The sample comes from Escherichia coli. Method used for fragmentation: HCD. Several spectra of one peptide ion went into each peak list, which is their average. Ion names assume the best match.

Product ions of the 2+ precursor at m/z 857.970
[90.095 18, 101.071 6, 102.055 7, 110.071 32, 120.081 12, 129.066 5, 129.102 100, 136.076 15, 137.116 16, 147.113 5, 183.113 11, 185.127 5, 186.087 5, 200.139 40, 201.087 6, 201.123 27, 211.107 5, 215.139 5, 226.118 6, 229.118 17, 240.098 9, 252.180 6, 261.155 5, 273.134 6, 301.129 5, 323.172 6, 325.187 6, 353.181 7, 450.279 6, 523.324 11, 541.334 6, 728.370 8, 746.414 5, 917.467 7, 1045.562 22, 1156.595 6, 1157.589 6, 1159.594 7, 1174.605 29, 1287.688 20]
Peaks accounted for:
a1	102.055
y1-H2O	129.102
y1	147.113
a2	201.123
b2-H2O	211.107
b2	229.118
y2	261.155
b5-H2O	523.324
b5	541.334
y6	746.414
y9	1045.562
y10-H2O	1156.595
y10-H2O iso1	1157.589
y10	1174.605
y11	1287.688
Assignment: EVAKIEGEISRIENK
Confidence in the match: very strong
Modified residues: none; Molecular formula: C73H127N21O26; Theoretical neutral mass: 1713.9261 Da; Matched intensity: 52%; Cleavages seen: 7 of 14; Protein match: Valine--tRNA ligase (valS, P07118); Position in protein: 895-909; Stretches of unproven order: E1-V2, A3-K4, G7-I9, S10-E13